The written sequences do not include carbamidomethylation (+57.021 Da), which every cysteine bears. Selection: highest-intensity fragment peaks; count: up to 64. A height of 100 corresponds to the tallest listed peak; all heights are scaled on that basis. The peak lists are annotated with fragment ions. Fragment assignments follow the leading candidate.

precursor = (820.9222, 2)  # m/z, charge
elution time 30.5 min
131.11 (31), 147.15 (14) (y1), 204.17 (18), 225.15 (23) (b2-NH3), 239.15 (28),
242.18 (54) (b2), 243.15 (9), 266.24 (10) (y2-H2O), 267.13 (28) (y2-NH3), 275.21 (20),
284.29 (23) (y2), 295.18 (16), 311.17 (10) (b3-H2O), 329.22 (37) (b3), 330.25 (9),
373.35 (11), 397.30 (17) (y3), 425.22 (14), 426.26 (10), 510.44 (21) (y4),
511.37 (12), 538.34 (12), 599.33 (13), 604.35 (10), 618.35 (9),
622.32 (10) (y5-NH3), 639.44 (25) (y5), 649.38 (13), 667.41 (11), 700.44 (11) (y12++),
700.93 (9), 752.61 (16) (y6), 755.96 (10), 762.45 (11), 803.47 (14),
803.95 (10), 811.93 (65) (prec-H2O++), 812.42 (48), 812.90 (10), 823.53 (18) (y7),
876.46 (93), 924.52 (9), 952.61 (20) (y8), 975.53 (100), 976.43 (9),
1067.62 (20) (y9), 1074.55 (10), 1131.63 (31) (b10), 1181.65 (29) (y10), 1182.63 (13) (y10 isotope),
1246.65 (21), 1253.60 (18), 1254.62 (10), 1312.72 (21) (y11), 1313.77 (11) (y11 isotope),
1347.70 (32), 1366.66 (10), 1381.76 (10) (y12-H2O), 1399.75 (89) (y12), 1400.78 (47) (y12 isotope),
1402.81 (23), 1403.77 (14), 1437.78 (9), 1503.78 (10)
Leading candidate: LQSMNDEALELLHK (0.99)
Mods: none; Formula: C70H117N19O24S; Cleavages seen: 12 of 13; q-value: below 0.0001; Protein: Uncharacterized protein (Nmar_1483, A9A4S5); Position in protein: 52-65; Precursor neutral mass: 1639.830 Da

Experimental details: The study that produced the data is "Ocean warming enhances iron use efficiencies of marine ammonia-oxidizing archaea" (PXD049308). The biological source of the sample is Nitrosopumilus maritimus SCM1. Sample conditions: strain: SCM1; material: whole cells; medium: trace metal clean medium with 1 mM ammonia. Protein cleavage by trypsin. What were the spectra measured on? Orbitrap Fusion. Fragment masses are of low resolution, good to about 0.5 m/z.